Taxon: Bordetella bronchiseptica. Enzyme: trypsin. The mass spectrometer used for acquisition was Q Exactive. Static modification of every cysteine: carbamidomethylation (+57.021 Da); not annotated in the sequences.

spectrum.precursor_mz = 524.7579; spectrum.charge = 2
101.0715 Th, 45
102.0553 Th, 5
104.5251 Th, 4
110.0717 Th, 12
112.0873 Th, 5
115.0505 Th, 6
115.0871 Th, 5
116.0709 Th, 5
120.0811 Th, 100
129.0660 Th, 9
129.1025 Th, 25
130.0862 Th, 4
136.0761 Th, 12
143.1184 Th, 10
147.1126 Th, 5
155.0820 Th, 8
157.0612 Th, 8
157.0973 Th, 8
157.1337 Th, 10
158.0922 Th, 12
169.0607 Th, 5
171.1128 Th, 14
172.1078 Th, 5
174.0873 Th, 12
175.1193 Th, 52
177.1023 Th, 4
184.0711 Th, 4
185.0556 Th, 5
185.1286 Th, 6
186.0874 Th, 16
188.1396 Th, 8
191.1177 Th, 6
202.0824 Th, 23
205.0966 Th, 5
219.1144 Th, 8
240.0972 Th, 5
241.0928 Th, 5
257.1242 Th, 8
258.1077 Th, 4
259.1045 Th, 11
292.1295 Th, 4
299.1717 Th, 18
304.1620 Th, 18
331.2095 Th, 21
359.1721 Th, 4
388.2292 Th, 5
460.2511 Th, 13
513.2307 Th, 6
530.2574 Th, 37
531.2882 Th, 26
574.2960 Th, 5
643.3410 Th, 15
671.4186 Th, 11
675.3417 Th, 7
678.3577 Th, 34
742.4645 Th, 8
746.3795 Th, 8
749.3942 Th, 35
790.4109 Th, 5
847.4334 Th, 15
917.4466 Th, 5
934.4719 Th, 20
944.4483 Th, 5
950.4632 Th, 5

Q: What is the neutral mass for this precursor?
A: Evaluating 2 × (m/z − 1.00728) gives 1047.501 Da.

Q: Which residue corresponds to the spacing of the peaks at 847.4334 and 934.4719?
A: The gap is 87.0385, which matches serine (S), residue mass 87.0320.

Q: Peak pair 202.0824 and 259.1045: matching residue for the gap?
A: The step is 57.0221; glycine (G) has residue mass 57.0215 and matches it.

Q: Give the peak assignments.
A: 102.0553 is E immonium | 112.0873 is R-NH3 immonium | 120.0811 is F immonium | 158.0922 is y1-NH3 | 174.0873 is a2 | 175.1193 is y1 | 177.1023 is int GF-CO | 184.0711 is b2-H2O | 185.0556 is b2-NH3 | 202.0824 is b2 | 205.0966 is int GF | 241.0928 is b3-H2O | 259.1045 is b3 | 292.1295 is int SGF | 304.1620 is y2 | 513.2307 is y4-NH3 | 530.2574 is y4 | 643.3410 is y5 | 790.4109 is y6 | 847.4334 is y7 | 917.4466 is y8-NH3 | 934.4719 is y8

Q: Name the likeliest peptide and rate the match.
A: NSGFLPEER (confidence 99%)
Likely co-fragmented peptide: LGQAFAEGVR (2+), giving 171.1128 is b2 | 299.1717 is b3 | 331.2095 is y3 | 460.2511 is y4 | 531.2882 is y5 | 678.3577 is y6 | 749.3942 is y7